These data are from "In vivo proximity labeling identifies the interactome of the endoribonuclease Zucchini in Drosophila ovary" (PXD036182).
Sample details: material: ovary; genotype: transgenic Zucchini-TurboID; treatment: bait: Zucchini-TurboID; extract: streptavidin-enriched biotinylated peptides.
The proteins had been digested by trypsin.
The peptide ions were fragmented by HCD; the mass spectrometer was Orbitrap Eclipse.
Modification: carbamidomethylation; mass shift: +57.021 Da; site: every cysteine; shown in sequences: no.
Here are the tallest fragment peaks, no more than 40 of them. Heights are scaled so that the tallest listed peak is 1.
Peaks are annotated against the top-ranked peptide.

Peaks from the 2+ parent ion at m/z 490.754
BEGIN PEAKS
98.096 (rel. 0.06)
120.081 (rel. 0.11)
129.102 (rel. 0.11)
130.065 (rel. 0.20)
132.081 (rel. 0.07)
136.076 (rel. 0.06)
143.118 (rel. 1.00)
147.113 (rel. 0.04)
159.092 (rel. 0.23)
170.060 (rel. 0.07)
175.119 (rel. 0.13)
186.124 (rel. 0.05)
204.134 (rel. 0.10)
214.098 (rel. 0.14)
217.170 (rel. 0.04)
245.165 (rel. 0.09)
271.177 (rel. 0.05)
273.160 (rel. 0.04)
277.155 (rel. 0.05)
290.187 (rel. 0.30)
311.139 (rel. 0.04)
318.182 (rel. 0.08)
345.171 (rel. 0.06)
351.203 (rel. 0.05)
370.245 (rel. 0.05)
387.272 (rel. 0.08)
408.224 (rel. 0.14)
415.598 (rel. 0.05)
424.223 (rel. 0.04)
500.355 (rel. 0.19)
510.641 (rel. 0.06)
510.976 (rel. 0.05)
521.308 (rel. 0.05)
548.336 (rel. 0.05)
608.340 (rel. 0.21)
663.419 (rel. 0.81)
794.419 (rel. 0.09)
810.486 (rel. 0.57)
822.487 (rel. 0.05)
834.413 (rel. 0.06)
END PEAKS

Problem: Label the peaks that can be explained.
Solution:
120.081 → immonium F
129.102 → y(1)-H2O
147.113 → y(1)
159.092 → immonium W
186.124 → y(2)-H2O
204.134 → y(2)
345.171 → a(2)
351.203 → y(3)
408.224 → y(4)
521.308 → y(5)
608.340 → y(6)
794.419 → y(7)

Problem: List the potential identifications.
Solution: WWSIGFGK [99%]